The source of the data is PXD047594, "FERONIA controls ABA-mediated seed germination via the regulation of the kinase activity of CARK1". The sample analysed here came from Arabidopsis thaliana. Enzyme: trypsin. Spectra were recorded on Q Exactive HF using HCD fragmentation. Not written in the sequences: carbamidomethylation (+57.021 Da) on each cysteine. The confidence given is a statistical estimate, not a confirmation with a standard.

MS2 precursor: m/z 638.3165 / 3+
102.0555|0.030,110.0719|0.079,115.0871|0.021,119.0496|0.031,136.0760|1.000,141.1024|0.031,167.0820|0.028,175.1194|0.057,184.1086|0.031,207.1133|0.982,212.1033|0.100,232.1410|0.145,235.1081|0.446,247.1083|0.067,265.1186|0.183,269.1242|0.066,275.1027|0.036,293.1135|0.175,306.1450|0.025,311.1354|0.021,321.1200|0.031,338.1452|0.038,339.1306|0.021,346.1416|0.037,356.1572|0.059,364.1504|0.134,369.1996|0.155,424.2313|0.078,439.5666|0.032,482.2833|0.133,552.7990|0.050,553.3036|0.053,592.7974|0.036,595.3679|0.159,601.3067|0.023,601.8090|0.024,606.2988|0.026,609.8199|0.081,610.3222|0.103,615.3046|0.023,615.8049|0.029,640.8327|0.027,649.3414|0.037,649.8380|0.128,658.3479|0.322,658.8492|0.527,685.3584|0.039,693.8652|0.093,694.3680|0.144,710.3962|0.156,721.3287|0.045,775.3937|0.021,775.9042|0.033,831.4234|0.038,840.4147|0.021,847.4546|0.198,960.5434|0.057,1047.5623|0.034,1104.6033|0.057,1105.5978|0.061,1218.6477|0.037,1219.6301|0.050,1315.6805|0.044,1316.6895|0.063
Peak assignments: 102.0555 is Imm-E, 110.0719 is Imm-H, 136.0760 is Imm-Y, 175.1194 is y1, 184.1086 is internal PN-CO, 207.1133 is a2, 212.1033 is internal PN, 232.1410 is y2, 235.1081 is b2, 265.1186 is internal YE-CO, 269.1242 is internal PNG, 275.1027 is internal YE-H2O, 293.1135 is internal YE, 346.1416 is b3-H2O, 356.1572 is internal PNGS, 364.1504 is b3, 369.1996 is y3, 424.2313 is y7++, 482.2833 is y4, 552.7990 is y10++, 553.3036 is y10++ isotope, 595.3679 is y5, 601.3067 is y11-NH3++, 601.8090 is y11-NH3++ isotope, 606.2988 is internal PNGSLH, 609.8199 is y11++, 610.3222 is y11++ isotope, 649.3414 is y12-H2O++, 649.8380 is y12-NH3++, 658.3479 is y12++, 685.3584 is y13-NH3++, 693.8652 is y13++, 694.3680 is y13++ isotope, 710.3962 is y6, 775.3937 is y14++, 847.4546 is y7, 960.5434 is y8, 1047.5623 is y9, 1315.6805 is y12, 1316.6895 is y12 isotope
Plausible peptides:
1. AYEYAPNGSLHDILHGR | 99%
Calculated mass: 1911.9228 Da
Bond coverage: 15 of 16
Source protein: Receptor-like cytoplasmic kinase 1 (CARK1, Q9LUT0)
Protein's organism: Arabidopsis thaliana
Specificity: one end was not made by the enzyme
Residues whose order the peaks leave open: A1-Y2